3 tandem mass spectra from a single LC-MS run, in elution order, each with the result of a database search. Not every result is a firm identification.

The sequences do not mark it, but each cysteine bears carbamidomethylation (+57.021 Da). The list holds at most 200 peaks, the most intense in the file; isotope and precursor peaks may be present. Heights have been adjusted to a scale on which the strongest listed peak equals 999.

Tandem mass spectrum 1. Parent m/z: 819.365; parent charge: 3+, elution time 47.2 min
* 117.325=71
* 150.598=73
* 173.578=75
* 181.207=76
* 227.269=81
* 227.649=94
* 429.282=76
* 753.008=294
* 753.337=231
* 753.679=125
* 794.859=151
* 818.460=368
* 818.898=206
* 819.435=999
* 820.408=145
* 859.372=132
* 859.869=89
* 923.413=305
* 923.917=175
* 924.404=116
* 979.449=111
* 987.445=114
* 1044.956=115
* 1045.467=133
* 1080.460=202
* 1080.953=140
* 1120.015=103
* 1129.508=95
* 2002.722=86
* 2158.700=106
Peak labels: 753.008 [y21+++], 753.337 [y21+++ iso1], 794.859 [y14++], 859.372 [y15++], 859.869 [y15++ iso1], 923.413 [y17++], 923.917 [y17++ iso1], 987.445 [y18++], 1044.956 [y19++], 1045.467 [y19++ iso1], 1080.460 [y20++], 1080.953 [y20++ iso1], 1120.015 [y21-H2O++]
Top candidate: AGAPADQGAEAADNQ[+0.9840]REEAADNQR
Match confidence: 25%
Alternative assignments: AGAPADQGAEAADNQREEAADNQ[+0.9840]R [25%]; AGAPADQGAEAADN[+0.9840]QREEAADNQR [20%]; AGAPADQGAEAADNQREEAADN[+0.9840]QR [15%]
These differ only in where the modification sits.
Protein: Coiled-coil domain-containing protein 8 (CCDC8, Q9H0W5)
Taxon: Homo sapiens
Measured neutral mass: 2455.073 Da

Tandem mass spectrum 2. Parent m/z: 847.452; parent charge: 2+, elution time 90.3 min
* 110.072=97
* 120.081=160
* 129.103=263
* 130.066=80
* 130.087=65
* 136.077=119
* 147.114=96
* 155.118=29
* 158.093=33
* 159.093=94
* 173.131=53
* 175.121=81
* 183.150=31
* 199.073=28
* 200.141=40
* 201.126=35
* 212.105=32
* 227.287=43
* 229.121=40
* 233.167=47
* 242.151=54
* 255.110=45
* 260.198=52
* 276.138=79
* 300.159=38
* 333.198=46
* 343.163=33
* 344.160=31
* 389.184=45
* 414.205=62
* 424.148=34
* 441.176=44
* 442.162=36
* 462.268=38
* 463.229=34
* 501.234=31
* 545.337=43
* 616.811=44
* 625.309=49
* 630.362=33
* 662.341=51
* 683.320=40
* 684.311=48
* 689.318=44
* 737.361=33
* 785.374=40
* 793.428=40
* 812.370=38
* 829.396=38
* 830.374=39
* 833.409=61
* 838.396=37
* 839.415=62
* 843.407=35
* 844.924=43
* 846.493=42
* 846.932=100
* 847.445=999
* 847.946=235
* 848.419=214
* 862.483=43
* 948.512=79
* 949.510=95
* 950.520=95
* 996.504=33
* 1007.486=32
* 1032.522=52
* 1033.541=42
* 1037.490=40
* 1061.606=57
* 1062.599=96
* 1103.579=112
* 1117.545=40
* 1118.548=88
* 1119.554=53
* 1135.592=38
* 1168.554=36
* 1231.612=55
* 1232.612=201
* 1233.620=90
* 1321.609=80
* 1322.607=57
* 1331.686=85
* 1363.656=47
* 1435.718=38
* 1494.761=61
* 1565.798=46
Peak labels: 129.103 [y1-H2O], 130.087 [y1-NH3], 136.077 [Imm-Y], 147.114 [y1], 200.141 [b2], 260.198 [y2], 462.268 [b4], 545.337 [y5], 616.811 [y11++], 662.341 [b6], 847.445 [p++], 847.946 [p++ iso1], 1032.522 [y9], 1103.579 [y10], 1232.612 [y11], 1233.620 [y11 iso1], 1321.609 [b12], 1322.607 [b12 iso1], 1331.686 [y12], 1494.761 [y13], 1565.798 [y14]
Top candidate: KAYVEANQ[+0.9840]MLGDLIK
Match confidence: 60%
Alternative assignments: KAYVEAN[+0.9840]QMLGDLIK [30%]
These differ only in where the modification sits.
Protein: Pyruvate carboxylase, mitochondrial (PC, P11498)
Taxon: Homo sapiens
Measured neutral mass: 1692.889 Da

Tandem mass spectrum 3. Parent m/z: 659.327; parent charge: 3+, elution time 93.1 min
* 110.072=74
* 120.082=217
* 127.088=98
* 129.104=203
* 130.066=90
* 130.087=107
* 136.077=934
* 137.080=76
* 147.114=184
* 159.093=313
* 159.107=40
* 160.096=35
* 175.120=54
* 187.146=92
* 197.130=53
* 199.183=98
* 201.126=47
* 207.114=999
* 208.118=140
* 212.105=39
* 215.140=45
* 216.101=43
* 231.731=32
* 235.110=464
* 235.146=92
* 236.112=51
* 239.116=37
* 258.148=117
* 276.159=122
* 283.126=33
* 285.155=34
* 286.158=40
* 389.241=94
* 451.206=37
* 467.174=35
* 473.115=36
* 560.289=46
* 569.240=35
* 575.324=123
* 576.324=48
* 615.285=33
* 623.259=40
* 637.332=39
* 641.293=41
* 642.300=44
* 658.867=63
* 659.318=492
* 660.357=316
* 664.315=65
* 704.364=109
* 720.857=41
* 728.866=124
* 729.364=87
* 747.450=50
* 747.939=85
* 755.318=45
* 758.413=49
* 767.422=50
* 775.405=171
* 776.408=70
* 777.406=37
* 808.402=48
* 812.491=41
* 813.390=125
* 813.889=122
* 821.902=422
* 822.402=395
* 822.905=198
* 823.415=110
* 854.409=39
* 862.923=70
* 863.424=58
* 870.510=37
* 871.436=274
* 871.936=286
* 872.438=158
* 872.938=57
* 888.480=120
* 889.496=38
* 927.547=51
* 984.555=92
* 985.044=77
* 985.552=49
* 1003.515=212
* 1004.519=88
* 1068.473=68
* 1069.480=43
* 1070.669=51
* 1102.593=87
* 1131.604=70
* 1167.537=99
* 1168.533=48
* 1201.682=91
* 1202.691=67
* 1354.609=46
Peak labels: 129.104 [y1-H2O], 130.066 [y2-NH3++], 130.087 [y1-NH3], 136.077 [Imm-Y], 137.080 [Imm-Y iso1], 147.114 [y1], 159.093 [Imm-W], 160.096 [Imm-W iso1], 207.114 [a2], 208.118 [a2 iso1], 235.110 [b2], 236.112 [b2 iso1], 258.148 [y2-H2O], 276.159 [y2], 286.158 [int VW], 389.241 [y3], 575.324 [y4], 576.324 [y4 iso1], 704.364 [y5], 728.866 [y12++], 729.364 [y12++ iso1], 775.405 [y6], 776.408 [y6 iso1], 777.406 [y6 iso2], 813.390 [y13-NH3++], 813.889 [y13-NH3++ iso1], 821.902 [y13++], 822.402 [y13++ iso1], 822.905 [y13++ iso2], 862.923 [y14-NH3++], 863.424 [y14-NH3++ iso1], 871.436 [y14++], 871.936 [y14++ iso1], 872.438 [y14++ iso2], 872.938 [y14++ iso3], 888.480 [y7], 1003.515 [y8], 1004.519 [y8 iso1], 1131.604 [y9]
Top candidate: AYVWD[-18.0106]NNKDLAEWLEK
Match confidence: 85%
Alternative assignments: nothing close
Theoretical neutral mass: 1974.9476 Da
Protein: Acetyl-CoA carboxylase 1 (ACACA, Q13085)
Taxon: Homo sapiens
Measured neutral mass: 1974.959 Da
Stretches of unproven order: A1-Y2, D5-N7

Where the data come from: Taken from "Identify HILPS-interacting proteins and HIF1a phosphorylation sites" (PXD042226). The sample was prepared from Homo sapiens. Sample details: material: RNA pull-down eluate; treatment: bait: biotinylated sense HILPS RNA. Digestion of the proteins employed trypsin. The instrument was Q Exactive, and the fragmentation method was HCD.